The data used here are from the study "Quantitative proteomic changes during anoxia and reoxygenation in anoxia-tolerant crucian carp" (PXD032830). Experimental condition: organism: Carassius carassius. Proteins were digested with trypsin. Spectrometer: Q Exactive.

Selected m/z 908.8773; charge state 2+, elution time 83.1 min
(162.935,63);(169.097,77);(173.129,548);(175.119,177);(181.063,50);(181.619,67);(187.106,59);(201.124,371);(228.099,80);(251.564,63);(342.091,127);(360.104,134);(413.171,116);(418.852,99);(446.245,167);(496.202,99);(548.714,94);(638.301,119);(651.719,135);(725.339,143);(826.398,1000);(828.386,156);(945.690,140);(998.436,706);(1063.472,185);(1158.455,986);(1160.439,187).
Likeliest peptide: SLEDDVC(cam)GDTSGMFQR
Estimated probability: 0.90
Runners-up: nothing close
PTMs: carbamidomethylation on C7; Theoretical neutral mass: 1815.7404 Da; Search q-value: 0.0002
Fragment ions: 173.129 -> a(2), 175.119 -> y(1), 201.124 -> b(2), 342.091 -> int. EDD-18, 360.104 -> int. EDD, 638.301 -> y(5), 725.339 -> y(6), 826.398 -> y(7), 998.436 -> y(9), 1158.455 -> y(10)